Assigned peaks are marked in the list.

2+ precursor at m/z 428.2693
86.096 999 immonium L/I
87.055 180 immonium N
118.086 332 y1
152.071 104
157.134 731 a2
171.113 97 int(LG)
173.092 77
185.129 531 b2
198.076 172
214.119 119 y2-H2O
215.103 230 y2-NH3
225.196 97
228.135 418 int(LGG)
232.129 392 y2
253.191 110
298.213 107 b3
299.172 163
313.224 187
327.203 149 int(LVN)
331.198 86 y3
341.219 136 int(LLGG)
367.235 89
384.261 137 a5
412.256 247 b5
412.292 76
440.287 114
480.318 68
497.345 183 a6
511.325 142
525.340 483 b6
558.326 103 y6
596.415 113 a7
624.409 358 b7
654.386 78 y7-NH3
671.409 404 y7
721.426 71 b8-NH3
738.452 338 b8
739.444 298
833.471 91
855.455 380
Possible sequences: {"ALLGGLVNV": 0.60, "AVGLAVLNV": 0.40}
Another sequence also explains some of the peaks.
Neutral mass: 854.524 Da

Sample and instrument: The biological source of the sample is Homo sapiens. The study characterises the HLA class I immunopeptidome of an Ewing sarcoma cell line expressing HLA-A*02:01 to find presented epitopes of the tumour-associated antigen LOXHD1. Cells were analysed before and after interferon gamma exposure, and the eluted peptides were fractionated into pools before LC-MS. Sample details: run type: fraction series; strain: SK-N-MC expressing HLA-A*02:01; material: cells; health: Ewing sarcoma; treatment: untreated; extract: HLA class I peptides (bb7.2 immunoprecipitation); fraction: 3. These are peptides measured without any protease digest. MS instrument: Orbitrap Fusion.